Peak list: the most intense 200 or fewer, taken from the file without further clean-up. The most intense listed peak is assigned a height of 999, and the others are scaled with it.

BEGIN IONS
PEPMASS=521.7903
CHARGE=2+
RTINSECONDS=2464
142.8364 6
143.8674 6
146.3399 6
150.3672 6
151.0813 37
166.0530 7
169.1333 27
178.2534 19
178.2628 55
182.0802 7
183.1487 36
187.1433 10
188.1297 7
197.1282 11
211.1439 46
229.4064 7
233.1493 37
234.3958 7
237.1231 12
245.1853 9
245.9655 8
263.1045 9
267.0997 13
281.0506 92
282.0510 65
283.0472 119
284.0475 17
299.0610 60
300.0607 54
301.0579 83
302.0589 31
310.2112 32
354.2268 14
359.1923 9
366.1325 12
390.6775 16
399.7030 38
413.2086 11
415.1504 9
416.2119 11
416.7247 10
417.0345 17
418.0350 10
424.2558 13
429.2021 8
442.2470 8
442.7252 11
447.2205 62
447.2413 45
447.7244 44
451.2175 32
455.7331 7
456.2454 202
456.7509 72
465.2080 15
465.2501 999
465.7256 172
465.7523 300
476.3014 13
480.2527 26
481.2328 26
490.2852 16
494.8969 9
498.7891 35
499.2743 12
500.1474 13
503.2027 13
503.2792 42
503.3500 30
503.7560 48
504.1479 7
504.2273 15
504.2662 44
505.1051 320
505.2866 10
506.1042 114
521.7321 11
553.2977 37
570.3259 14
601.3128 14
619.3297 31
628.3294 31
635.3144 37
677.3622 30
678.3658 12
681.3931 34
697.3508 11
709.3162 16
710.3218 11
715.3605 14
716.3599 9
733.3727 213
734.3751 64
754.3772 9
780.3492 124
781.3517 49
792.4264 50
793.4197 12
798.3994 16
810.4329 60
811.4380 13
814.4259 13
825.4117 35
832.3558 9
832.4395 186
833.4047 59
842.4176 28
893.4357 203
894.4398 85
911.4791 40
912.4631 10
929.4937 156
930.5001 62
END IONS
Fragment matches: y2 +TL (233.1493), y4 +KE (490.2852), y5 +E (619.3297), y6 +N (733.3727), y7 +V (832.4395), y7^2+ (416.7247), y8 +P (929.4937), y8^2+ (465.2501), b2 +IP (211.1439), b3 +V (310.2112), b4 +N (424.2558), b5 +E (553.2977), b6 +K (681.3931), b7 +E (810.4329), b8 +T (911.4791), b8^2+ (456.2454), y5-H2O (601.3128), y6-H2O (715.3605), y7-H2O (814.4259), y8-NH3 (912.4631), b7-H2O (792.4264), b8-H2O^2+ (447.2413), a2 (183.1487), internal PV-CO (169.1333), internal PV (197.1282), internal KET (359.1923), internal PVNEKE (697.3508), b8^2+ 13C (456.7509), y8^2+ 13C (465.7523), y6-H2O 13C (716.3599), y6 13C (734.3751), b7 13C (811.4380), y8 13C (930.5001)
Putative peptide: IPVNEKETL - 99%
Mods: none
Molecular formula: C46H79N11O16
Monoisotopic mass: 1041.5706 Da
Precursor mass error: -4.4 ppm
Share of listed intensity explained: 50%
Backbone bonds with an ion: 8 of 8
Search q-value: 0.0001
Species: Homo sapiens
Measured neutral mass: 1041.566 Da

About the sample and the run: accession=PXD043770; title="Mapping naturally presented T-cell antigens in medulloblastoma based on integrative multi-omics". Source species: Homo sapiens. Sample details: material: brain tumor tissue; clinical group: medulloblastoma; extract: HLA class I immunoprecipitation (W6/32). Keep in mind that nobody digested this sample with a protease before measuring it. Recorded with CID fragmentation (instrument: Orbitrap Fusion Lumos).